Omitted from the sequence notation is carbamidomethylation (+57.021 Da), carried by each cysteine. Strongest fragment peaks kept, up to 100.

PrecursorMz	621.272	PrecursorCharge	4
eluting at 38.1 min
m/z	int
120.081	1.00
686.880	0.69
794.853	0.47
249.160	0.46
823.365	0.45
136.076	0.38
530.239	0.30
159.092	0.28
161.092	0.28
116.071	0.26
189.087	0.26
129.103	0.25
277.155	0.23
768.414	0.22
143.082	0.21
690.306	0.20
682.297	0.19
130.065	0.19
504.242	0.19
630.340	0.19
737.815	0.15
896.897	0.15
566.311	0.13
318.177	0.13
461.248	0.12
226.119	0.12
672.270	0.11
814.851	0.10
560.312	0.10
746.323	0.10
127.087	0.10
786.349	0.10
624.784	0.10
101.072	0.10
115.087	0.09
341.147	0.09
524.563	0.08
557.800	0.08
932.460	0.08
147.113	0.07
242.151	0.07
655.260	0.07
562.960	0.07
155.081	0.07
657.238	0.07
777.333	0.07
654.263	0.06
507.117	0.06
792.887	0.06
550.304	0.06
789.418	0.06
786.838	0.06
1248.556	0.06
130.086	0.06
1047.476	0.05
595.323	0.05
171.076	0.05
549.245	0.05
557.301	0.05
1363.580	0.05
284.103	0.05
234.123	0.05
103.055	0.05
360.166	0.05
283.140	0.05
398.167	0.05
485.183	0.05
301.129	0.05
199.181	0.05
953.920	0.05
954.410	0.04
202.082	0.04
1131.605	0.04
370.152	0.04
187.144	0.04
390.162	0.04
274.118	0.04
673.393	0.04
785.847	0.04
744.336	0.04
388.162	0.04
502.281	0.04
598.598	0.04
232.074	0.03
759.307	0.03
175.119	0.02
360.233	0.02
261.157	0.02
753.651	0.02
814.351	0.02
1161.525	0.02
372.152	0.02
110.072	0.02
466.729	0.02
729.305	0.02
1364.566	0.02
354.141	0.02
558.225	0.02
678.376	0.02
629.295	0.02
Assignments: y1 at 147.113, y2 at 261.157, y3 at 318.177, y5 at 504.242, y8 at 932.460, y8^2 at 466.729, y9 at 1047.476, y10 at 1161.525, y11 at 1248.556, y11^2 at 624.784, y12 at 1363.580, y12^2 at 682.297, y13^2 at 746.323, y14^2 at 794.853, y14^3 at 530.239, y15^2 at 823.365, y15^3 at 549.245, y17^2 at 953.920, b2 at 189.087, b5 at 390.162, y1-18 at 129.103, y1-17 at 130.086, y13-17^2 at 737.815, y14-18^2 at 785.847, y15-18^2 at 814.351, y15-17^2 at 814.851, b2-18 at 171.076, b5-18 at 372.152, b6-18 at 558.225, b7-18 at 672.270, a2 at 161.092, int(GP-28) at 127.087, int(GP) at 155.081, int(SN) at 202.082, int(PQ) at 226.119, int(SW) at 274.118, int(GPQ) at 283.140, int(WN) at 301.129, int(PQD) at 341.147, int(SWN-18) at 370.152, int(SWN) at 388.162, int(GPQD) at 398.167, immonium Q at 101.072, immonium F at 120.081, immonium W at 159.092
Hits:
1) STGGSWNFGPQDSNDNKWGEGNK (near certain)
Modifications: none | Theoretical neutral mass: 2481.0581 Da | Cleavages seen: 15 of 22 | Protein: Trinucleotide repeat-containing gene 6B protein (TNRC6B, Q9UPQ9) | Neutral mass: 2481.059 Da

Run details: Sampled organism(s): Homo sapiens. Conditions of this sample: strain: HEK293T; medium: DMEM with 10% fetal calf serum and 2 mM glutamine; method: Q Exactive, HCD, label-free. Proteins were cut into peptides with trypsin. Precursor fragmentation: HCD.